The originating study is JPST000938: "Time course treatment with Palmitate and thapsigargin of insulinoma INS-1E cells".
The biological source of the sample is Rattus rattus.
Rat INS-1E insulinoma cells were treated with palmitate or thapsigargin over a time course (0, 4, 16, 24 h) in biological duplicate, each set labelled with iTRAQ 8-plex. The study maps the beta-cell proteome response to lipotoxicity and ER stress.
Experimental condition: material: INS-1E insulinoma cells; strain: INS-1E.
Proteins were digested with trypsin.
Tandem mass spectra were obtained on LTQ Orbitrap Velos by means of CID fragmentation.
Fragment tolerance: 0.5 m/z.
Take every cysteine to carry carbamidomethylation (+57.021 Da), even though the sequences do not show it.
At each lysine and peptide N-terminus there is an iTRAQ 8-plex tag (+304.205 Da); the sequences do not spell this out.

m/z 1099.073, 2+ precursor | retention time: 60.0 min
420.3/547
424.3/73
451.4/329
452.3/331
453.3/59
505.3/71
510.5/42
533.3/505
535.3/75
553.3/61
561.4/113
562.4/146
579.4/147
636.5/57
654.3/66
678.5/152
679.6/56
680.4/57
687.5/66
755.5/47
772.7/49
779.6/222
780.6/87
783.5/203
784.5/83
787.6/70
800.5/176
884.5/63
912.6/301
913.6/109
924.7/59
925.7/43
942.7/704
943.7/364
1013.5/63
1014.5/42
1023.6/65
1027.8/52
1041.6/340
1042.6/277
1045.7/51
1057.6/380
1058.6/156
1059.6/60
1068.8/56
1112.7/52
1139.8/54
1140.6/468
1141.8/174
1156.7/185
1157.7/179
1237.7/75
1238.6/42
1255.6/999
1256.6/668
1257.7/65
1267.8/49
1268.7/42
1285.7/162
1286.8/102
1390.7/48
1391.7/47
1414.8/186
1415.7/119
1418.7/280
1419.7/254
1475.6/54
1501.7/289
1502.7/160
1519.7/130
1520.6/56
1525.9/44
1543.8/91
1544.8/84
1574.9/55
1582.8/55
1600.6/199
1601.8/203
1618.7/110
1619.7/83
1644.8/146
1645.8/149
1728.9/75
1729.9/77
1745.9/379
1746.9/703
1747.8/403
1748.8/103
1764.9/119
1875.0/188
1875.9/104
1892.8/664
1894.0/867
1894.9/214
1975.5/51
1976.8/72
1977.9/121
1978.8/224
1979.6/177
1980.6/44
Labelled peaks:
y1 +K 451.4
y2 +Q 579.4
y3 +V 678.5
y4 +T 779.6
y5 +Y 942.7
y6 +D 1057.6
y7 +V 1156.7
y8 +E 1285.7
y9 +E 1414.8
y10 +E 1543.8
y10 2+ 772.7
y11 +T 1644.8
y12 +T 1745.9
b1 +F 452.3
b2 +T 553.3
b3 +T 654.3
b4 +E 783.5
b5 +E 912.6
b6 +E 1041.6
b7 +V 1140.6
b8 +D 1255.6
b9 +Y 1418.7
b10 +T 1519.7
b11 +V 1618.7
b12 +Q 1746.9
y2-H2O 561.4
y2-NH3 562.4
y5-H2O 924.7
y8-H2O 1267.8
y10-H2O 1525.9
b2-H2O 535.3
b3-H2O 636.5
b6-H2O 1023.6
b8-H2O 1237.7
b10-H2O 1501.7
a1 424.3
a4 755.5
a5 884.5
a7 1112.7
a9 1390.7
b1 13C 453.3
y3 13C 679.6
y4 13C 780.6
b4 13C 784.5
b5 13C 913.6
y5-H2O 13C 925.7
y5 13C 943.7
b6 13C 1042.6
y6 13C 1058.6
b7 13C 1141.8
b8-H2O 13C 1238.6
b8 13C 1256.6
y8 13C 1286.8
y9 13C 1415.7
b9 13C 1419.7
b10-H2O 13C 1502.7
b10 13C 1520.6
y10 13C 1544.8
b11 13C 1619.7
y11 13C 1645.8
b12 13C 1747.8
Putative IDs: {"FTTEEEVDYTVQK": "99%"}
Modifications: only the fixed ones
Explained intensity: 67%
Backbone bonds with an ion: 12 of 12
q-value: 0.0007
From protein: Cysteine desulfurase (Nfs1, Q99P39)
Observed mass: 2196.131 Da